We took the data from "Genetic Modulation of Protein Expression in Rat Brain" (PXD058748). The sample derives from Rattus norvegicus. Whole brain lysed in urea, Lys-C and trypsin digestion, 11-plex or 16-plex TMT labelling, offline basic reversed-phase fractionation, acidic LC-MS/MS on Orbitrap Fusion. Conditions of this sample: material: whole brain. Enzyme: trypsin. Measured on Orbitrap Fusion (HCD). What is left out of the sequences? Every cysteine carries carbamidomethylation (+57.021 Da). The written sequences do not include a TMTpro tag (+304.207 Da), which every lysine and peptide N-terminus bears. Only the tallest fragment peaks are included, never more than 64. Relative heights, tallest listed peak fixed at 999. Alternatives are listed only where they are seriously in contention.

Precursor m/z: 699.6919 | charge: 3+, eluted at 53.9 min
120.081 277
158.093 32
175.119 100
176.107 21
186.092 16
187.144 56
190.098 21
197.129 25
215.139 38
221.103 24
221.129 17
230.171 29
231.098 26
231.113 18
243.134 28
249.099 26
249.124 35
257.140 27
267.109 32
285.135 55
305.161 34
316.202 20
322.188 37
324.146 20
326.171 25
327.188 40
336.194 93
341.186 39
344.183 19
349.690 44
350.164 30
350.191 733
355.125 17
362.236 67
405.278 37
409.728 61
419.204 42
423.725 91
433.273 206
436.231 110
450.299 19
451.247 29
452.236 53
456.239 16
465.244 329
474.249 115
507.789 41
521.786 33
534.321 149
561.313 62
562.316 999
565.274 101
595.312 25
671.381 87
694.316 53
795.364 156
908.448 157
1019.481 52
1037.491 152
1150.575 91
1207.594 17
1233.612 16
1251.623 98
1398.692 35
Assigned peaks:
175.12	y_1 +R
322.19	y_2 +F
436.23	y_3 +N
565.27	y_4 +E
694.32	y_5 +E
795.36	y_6 +T
908.45	y_7 +L
1037.49	y_8 +E
1150.58	y_9 +I
1251.62	y_10 +T
1398.69	y_11 +F
362.24	b_1 +G
433.27	b_2 +A
562.32	b_3 +E
350.19	b_4^2 +H
423.73	b_5^2 +F
474.25	b_6^2 +T
595.31	b_8^2 +IE
158.09	y_1-17
305.16	y_2-17
419.20	y_3-17
1019.48	y_8-18
1233.61	y_10-18
341.19	b_4-18^2
465.24	b_6-18^2
521.79	b_7-18^2
405.28	a_2
534.32	a_3
187.14	int(TI-28)
197.13	int(TI-18)
215.14	int(TI)
221.13	int(FT-28)
231.10	int(TE)
231.11	int(FT-18)
243.13	int(IE)
249.10	int(EH-18)
249.12	int(FT)
257.14	int(HF-28)
267.11	int(EH)
285.14	int(HF)
326.17	int(TIE-18)
344.18	int(TIE)
120.08	immonium F
Candidate: GAEHFTIELTEENFR, 0.99
Molecular formula: C87[13C]7H142N22[15N]2O30 | Mass error: +1.9 ppm | Matched intensity: 86% | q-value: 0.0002